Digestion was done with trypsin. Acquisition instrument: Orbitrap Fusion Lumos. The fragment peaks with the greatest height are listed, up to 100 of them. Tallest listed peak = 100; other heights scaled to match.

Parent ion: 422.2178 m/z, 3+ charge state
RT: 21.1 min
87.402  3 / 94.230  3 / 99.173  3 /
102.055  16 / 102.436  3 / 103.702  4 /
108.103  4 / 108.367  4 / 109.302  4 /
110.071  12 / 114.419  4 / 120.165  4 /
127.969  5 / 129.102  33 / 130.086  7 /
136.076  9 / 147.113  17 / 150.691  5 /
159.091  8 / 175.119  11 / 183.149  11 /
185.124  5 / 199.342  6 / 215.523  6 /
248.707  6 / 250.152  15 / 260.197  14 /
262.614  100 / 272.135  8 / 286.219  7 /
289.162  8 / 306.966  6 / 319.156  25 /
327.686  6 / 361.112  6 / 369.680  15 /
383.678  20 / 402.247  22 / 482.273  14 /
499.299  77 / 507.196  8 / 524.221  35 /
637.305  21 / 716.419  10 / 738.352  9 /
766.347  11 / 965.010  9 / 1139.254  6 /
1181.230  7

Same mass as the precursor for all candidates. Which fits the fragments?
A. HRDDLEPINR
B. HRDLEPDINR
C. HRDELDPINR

A, that is, HRDDLEPINR. Matched b and y ions per candidate: 11 for A, 3 for B and 7 for C.

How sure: confident, 99%
Peak labels:
- 175.119: y1
- 289.162: y2
- 402.247: y3
- 499.299: y4
- 250.152: y4^2+
- 524.221: b4
- 262.614: b4^2+
- 637.305: b5
- 319.156: b5^2+
- 766.347: b6
- 383.678: b6^2+
- 272.135: y2-NH3
- 482.273: y4-NH3
- 507.196: b4-NH3
- 738.352: a6
- 102.055: imm. E
- 110.071: imm. H